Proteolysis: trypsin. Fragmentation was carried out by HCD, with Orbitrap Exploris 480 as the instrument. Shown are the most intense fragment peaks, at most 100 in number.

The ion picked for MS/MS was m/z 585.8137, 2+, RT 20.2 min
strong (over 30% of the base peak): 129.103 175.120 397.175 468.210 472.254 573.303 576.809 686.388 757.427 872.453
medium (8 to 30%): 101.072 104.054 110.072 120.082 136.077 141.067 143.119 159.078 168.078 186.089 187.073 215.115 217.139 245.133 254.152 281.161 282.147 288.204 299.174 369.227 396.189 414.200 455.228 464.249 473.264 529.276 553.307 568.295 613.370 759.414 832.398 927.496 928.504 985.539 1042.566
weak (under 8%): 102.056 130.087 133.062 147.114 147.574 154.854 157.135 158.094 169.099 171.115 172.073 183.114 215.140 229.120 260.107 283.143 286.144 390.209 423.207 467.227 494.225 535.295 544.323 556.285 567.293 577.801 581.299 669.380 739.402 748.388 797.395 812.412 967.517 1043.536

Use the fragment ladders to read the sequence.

The precursor appears at m/z 585.8137 with charge 2+; its neutral mass is 1169.613 Da.

The y series goes from the C-terminus, and its starting value is water plus a proton (19.018):
y1 175.120: +156.102 = R
y? 472.254: +297.134 = a stretch of undetermined residues
y? 573.303: +101.049 = T
y? 686.388: +113.085 = L/I
y? 757.427: +71.039 = A
y? 872.453: +115.026 = D
y? 985.539: +113.086 = L/I
y? 1042.566: +57.027 = G
Going from the last y ion to the whole peptide (MH+): 128.05 = Q

Start at 1.007 (a proton) and follow the b series from the N-terminus:
b2 186.089: +185.082 = maybe A + N, or G + Q; order not shown
b3 299.174: +113.085 = L/I
b4 414.200: +115.026 = D

Combined: QGLDALT[gap 297.134]R. These steps give only the mass of each gap. L = Leu or Ile.

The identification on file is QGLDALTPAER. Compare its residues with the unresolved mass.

- PAE: calculated 297.132, observed 297.134
Peptide mass: 1169.604 Da (calculated).

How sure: 99%
Peak annotations: [(472.254, "y4"), (576.809, "parent-H2O^2"), (573.303, "y5"), (872.453, "y8"), (686.388, "y6"), (757.427, "y7"), (397.175, "b4-NH3"), (468.210, "b5-NH3"), (175.120, "y1"), (186.089, "b2"), (396.189, "b4-H2O"), (299.174, "b3"), (1042.566, "y10"), (282.147, "b3-NH3"), (985.539, "y9"), (101.072, "a1"), (168.078, "b2-H2O"), (143.119, "int(GL-CO)"), (159.078, "int(DA-CO)"), (455.228, "y4-NH3"), (414.200, "b4"), (281.161, "b3-H2O"), (187.073, "int(DA)"), (102.056, "Imm-E"), (581.299, "b6-NH3"), (467.227, "b5-H2O"), (169.099, "int(PA)"), (171.115, "int(GL)"), (286.144, "int(GLD)"), (215.140, "int(LT)"), (229.120, "int(LD)"), (158.094, "a2")]